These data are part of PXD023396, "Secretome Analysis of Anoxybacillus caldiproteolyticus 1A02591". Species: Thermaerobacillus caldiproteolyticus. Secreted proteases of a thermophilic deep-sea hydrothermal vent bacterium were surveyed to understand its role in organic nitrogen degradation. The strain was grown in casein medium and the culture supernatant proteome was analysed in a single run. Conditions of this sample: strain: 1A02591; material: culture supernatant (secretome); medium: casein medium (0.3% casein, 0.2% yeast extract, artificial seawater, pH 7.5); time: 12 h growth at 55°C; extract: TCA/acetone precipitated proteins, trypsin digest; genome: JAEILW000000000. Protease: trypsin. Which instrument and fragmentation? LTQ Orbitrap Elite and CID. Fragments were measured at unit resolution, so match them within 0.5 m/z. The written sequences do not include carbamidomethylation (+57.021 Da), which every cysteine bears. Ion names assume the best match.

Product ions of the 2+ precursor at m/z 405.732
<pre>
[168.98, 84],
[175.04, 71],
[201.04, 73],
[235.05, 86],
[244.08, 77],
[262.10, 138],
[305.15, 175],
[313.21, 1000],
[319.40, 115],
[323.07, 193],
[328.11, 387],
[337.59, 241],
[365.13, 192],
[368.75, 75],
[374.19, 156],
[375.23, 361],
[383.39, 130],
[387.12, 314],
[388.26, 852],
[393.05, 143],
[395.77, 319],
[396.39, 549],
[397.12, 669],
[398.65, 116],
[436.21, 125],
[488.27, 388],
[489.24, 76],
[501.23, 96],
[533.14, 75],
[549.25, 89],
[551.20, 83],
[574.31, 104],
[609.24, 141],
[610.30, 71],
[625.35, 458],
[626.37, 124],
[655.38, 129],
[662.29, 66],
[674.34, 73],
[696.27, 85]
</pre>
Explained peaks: 313.21: y5++, 397.12: p-H2O++, 625.35: y5, 488.27: y4, 375.23: y3, 323.07: b3, 305.15: b3-H2O, 262.10: y2, 436.21: b4, 626.37: y5 isotope, 549.25: b5, 168.98: b2-NH3, 244.08: y2-H2O, 489.24: y4 isotope, 175.04: y1
Hits:
1) GQHILSR - 0.99
Modified residues: none
Formula: C34H59N13O10
Intensity explained: 46%
Cleavages seen: 5 of 6
Organism: Thermaerobacillus caldiproteolyticus
Precursor neutral mass: 809.449 Da
Cleavage: one end was not made by the enzyme